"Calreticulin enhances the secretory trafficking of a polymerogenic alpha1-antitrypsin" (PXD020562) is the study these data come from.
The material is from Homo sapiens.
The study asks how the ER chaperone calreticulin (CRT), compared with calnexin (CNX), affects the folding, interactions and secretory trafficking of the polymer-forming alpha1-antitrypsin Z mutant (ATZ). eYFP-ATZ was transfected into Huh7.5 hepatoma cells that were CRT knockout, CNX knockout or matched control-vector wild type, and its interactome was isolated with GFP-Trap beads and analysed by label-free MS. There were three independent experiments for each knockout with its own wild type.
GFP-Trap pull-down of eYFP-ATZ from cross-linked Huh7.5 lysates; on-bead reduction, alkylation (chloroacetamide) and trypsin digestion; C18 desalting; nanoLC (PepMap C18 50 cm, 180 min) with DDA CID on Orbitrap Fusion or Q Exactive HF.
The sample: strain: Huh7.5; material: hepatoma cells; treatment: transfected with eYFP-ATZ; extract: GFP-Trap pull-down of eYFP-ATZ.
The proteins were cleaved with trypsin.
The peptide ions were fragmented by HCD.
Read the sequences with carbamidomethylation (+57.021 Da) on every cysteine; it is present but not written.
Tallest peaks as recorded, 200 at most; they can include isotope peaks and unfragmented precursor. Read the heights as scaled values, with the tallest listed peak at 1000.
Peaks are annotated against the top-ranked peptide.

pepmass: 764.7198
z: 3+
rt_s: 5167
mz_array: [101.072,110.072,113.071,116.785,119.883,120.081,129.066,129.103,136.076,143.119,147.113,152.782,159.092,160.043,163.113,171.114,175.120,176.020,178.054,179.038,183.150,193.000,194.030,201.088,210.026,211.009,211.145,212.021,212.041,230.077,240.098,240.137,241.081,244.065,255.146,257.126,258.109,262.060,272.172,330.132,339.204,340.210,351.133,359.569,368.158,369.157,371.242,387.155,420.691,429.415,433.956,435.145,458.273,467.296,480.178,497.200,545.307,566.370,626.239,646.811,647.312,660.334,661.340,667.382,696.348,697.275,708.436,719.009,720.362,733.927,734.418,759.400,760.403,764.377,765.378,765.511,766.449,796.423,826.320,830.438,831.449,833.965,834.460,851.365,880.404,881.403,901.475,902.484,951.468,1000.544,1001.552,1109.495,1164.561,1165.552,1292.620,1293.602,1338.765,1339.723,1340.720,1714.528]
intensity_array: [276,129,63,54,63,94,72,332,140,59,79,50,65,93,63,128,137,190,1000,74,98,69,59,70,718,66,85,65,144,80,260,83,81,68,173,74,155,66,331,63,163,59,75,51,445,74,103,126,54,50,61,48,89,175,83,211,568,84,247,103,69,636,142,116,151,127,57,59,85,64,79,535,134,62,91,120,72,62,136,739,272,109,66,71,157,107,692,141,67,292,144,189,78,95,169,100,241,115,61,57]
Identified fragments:
- y1 +R, 175.120
- y2 +P, 272.172
- y3 +V, 371.242
- y4 +S, 458.273
- y5 +S, 545.307
- y6 +D, 660.334
- y7 +V, 759.400
- y8 +A, 830.438
- y9 +A, 901.475
- y10 +V, 1000.544
- y14++, 733.927
- y16++ +AE, 833.965
- b2 +[Gln->pyro-Glu]-QQ, 240.098
- b3 +Q, 368.158
- b4 +E, 497.200
- b5 +E, 626.239
- b6 +A, 697.275
- b7 +E, 826.320
- b10 +KPL, 1164.561
- b11 +Q, 1292.620
- b11++, 646.811
- b12++ +V, 696.348
- y2-NH3, 255.146
- b3-NH3, 351.133
- b4-NH3, 480.178
- int(VA-CO), 143.119
- int(VA), 171.114
- int(PL-CO), 183.150
- int(EA), 201.088
- int(PL), 211.145
- int(QQ), 257.126
- int(QE), 258.109
- int(EEA), 330.132
- int(PLQ), 339.204
- int(QEE), 387.155
- int(KPLQ), 467.296
- immonium Q, 101.072
- int(PLQ) isotope, 340.210
- b11++ isotope, 647.312
- y6 isotope, 661.340
- y7 isotope, 760.403
- y8 isotope, 831.449
- y16++ isotope, 834.460
- y9 isotope, 902.484
- y10 isotope, 1001.552
Match: [Gln->pyro-Glu]-QQQEEAEKPLQVAAVDSSVPR, 99%
Modifications: cyclisation to pyroglutamate on the N-terminus; Monoisotopic mass: 2291.1394 Da; Precursor mass error: -0.8 ppm; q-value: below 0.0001; Protein: Myeloid differentiation primary response protein MyD88 (MYD88, Q99836); Taxon: Homo sapiens; Order not shown by the fragments: Q1-Q2, K8-L10